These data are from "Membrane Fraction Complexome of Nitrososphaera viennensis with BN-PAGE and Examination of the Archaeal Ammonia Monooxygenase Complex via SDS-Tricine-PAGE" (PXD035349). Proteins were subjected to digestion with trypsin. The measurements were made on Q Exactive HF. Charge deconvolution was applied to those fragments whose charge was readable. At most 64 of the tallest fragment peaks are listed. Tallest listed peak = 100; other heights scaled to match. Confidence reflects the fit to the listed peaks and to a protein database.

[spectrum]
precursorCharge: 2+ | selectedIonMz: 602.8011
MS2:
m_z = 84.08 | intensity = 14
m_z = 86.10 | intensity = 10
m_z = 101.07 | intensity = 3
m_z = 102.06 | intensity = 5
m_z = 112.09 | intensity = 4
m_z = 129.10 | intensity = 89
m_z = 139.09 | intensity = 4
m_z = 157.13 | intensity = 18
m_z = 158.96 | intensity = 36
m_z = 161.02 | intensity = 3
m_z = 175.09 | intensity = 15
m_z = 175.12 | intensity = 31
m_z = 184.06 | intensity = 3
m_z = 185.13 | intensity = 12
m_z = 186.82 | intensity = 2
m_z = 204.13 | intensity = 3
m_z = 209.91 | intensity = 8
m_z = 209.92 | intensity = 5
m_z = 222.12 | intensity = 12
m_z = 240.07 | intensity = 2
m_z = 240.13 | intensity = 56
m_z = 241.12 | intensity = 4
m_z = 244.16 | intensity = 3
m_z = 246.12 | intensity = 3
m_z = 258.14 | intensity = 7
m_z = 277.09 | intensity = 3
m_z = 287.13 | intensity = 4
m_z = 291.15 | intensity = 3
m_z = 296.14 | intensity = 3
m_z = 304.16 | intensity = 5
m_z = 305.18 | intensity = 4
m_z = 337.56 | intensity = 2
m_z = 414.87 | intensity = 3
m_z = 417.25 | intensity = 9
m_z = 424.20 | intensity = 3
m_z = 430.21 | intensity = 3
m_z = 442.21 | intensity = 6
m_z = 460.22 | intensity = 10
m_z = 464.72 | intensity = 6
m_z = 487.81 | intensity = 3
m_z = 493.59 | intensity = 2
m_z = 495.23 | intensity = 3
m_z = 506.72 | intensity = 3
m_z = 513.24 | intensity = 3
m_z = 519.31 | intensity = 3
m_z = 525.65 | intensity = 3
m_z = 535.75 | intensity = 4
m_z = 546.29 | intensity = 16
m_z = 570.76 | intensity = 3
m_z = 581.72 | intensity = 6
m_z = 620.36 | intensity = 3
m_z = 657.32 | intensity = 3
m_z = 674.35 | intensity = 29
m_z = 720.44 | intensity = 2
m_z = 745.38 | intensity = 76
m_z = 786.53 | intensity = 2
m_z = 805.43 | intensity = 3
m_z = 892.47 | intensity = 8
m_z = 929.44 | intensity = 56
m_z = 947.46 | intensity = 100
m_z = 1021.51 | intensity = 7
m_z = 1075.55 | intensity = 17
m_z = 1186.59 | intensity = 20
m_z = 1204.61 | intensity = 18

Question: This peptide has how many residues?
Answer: It contains 9 residues.

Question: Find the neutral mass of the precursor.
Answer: Taking the proton mass 1.00728 off the m/z and then multiplying by 2 gives 1203.588 Da.

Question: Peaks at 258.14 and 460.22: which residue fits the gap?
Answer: A gap of 202.08 fits tryptophan (W) with oxidation, residue mass 202.07.

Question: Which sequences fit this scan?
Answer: EKW[Oxidation]AQELER
ID confidence: 0.90

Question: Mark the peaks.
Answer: 84.08 is immonium K-NH3, 86.10 is immonium L/I, 101.07 is immonium Q, 102.06 is a1+, 112.09 is immonium R-NH3, 175.12 is y1+, 240.13 is b2-H2O+, 241.12 is b2-NH3+, 258.14 is b2+, 287.13 is y2-NH3+, 304.16 is y2+, 417.25 is y3+, 442.21 is b3-H2O+, 460.22 is b3+, 513.24 is b4-H2O+, 546.29 is y4+, 657.32 is y5-NH3+, 674.35 is y5+, 745.38 is y6+, 929.44 is y7-H2O+, 947.46 is y7+, 1075.55 is y8+

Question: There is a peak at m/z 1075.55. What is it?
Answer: m/z 1075.55, ion y8+, the last 8 residues (KWAQELER), charge 1+.

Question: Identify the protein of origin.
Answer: Uncharacterized protein (NVIE_004540, A0A060HGB8), residues 57 to 65.

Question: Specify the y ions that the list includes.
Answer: y1, y2, y3, y4, y5, y6, y7 and y8.